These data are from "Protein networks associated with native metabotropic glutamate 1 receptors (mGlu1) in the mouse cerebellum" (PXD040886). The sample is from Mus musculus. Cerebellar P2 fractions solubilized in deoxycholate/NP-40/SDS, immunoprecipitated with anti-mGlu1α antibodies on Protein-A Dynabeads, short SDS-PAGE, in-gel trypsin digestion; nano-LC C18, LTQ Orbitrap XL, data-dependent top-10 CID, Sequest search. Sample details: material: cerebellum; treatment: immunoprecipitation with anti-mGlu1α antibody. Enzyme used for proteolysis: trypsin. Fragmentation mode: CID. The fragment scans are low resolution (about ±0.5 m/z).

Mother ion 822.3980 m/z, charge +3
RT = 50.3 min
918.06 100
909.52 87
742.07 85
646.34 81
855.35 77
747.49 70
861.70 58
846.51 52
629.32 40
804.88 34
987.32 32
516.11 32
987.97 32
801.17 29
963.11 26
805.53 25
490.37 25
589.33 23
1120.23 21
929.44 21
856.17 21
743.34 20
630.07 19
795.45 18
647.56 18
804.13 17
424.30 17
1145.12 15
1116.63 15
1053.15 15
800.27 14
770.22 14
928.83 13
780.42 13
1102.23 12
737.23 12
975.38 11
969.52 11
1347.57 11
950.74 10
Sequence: QAADMILLDDN(+0.98)FASIVTGVEEGR (0.50); or QAADMILLDDNFASIVTGVEEGR with an M+1 precursor (0.30)
The extra dalton could be deamidation or an isotope peak.
Precursor neutral mass: 2464.172 Da
Peak assignments for the leading candidate: 490.37 y4, 589.33 y5, 646.34 y6, 747.49 y7, 846.51 y8, 805.53 y15(2+), 861.70 y16(2+), 975.38 y18(2+), 743.34 b7, 1053.15 b20(2+), 629.32 y6-NH3